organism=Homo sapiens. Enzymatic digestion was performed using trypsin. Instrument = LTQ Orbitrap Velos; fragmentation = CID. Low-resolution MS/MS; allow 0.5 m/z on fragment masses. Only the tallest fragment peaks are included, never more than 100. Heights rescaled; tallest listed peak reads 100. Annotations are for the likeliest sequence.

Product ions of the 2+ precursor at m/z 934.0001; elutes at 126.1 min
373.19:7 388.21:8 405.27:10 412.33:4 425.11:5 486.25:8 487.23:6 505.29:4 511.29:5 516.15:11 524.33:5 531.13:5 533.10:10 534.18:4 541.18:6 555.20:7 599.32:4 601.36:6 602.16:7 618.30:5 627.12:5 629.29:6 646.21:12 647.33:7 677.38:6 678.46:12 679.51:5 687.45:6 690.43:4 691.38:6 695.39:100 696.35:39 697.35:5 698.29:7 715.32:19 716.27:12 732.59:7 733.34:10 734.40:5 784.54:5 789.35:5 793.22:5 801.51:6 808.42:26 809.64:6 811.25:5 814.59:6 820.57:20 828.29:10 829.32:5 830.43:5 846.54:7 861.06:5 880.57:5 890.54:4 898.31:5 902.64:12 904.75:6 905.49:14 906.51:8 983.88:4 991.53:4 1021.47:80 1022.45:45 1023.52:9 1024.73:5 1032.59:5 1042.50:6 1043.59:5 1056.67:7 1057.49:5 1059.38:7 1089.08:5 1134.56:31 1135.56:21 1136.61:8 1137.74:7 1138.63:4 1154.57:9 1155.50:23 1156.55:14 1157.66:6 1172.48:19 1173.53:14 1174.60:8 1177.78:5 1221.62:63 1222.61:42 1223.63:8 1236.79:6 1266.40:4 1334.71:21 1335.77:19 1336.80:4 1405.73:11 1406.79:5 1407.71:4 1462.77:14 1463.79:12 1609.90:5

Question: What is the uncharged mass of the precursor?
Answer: A neutral mass of 1865.986 Da follows from (m/z − 1.00728) × 2.

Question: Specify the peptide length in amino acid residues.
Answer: 17 residues.

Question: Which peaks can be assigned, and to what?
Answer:
y6	695.39
y7 +L	808.42
y9 +VN	1021.47
y10 +I	1134.56
y11 +S	1221.62
y12 +L	1334.71
y13 +A	1405.73
y14 +G	1462.77
y15 +F	1609.90
b3 +C(cam)PF	405.27
b5 +GA	533.10
b6 +L	646.21
b7 +S	733.34
b10 +IVN	1059.38
b11 +L	1172.48
y6-H2O	677.38
y8-NH3	905.49
b5-NH3	516.15
b7-H2O	715.32
b8-H2O	828.29
b10-NH3	1042.50
b11-H2O	1154.57
b11-NH3	1155.50
a6	618.30
b5 iso1	534.18
y6 iso1	696.35
b7 iso1	734.40
b8-H2O iso1	829.32
y8-NH3 iso1	906.51
y9 iso1	1022.45
y10 iso1	1135.56
b11-NH3 iso1	1156.55
b11 iso1	1173.53
y11 iso1	1222.61
y12 iso1	1335.77
y13 iso1	1406.79
y14 iso1	1463.79

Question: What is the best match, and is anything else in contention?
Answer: C(cam)PFGALSIVNLPSNLEK(+8)
Match confidence: confident
Runners-up: none close

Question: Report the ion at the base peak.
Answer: m/z 695.39, ion y6, the last 6 residues (PSNLEK), charge 1+.